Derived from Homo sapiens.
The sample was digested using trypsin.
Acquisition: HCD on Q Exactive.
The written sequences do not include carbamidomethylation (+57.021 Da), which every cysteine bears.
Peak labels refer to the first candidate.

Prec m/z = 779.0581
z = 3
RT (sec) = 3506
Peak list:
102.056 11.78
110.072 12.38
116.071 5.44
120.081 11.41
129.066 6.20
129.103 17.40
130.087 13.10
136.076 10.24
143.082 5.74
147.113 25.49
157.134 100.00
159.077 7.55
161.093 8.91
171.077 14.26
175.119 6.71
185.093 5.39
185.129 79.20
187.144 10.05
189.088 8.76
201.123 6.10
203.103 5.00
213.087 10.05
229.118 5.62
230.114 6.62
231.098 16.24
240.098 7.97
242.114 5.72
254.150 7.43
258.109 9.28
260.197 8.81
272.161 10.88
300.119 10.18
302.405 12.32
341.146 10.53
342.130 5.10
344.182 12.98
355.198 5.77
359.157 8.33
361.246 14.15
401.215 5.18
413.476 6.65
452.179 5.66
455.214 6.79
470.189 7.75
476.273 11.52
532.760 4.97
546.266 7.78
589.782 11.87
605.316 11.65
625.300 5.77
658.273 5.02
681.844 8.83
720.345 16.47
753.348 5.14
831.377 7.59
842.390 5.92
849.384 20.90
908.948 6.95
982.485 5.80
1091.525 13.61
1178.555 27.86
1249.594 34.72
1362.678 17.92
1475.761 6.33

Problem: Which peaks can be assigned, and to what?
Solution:
157.134	a2
185.129	b2
1249.594	y10
1178.555	y9
147.113	y1
849.384	y7
1362.678	y11
129.103	y1-H2O
720.345	y6
231.098	internal-TE
171.077	internal-ST-H2O
361.246	y3
1091.525	y8
130.087	y1-NH3
344.182	internal-TEL
589.782	y9++
102.056	E immonium
605.316	y5
476.273	y4
272.161	b3
341.146	internal-TEQ-H2O
213.087	internal-TE-H2O
258.109	internal-EQ
161.093	internal-ST-CO
681.844	y11++
260.197	y2
189.088	internal-ST
359.157	internal-TEQ
240.098	internal-EQ-H2O
546.266	y8++
831.377	y7-H2O
159.077	internal-AS
254.150	b3-H2O
908.948	y15-NH3++
230.114	internal-QT
1475.761	y12
842.390	b8-H2O
625.300	y10++
355.198	b4-H2O
401.215	internal-ASK(gg)
203.103	internal-TE-CO

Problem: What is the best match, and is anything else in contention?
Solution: LASTEQTELLASK(gg)EDEDTIK [0.99]

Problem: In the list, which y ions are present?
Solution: y1, y2, y3, y4, y5, y6, y7, y8, y9, y10, y11 and y12.

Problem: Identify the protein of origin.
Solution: CDK5 regulatory subunit-associated protein 2 (CDK5RAP2, Q96SN8), residues 695 to 714.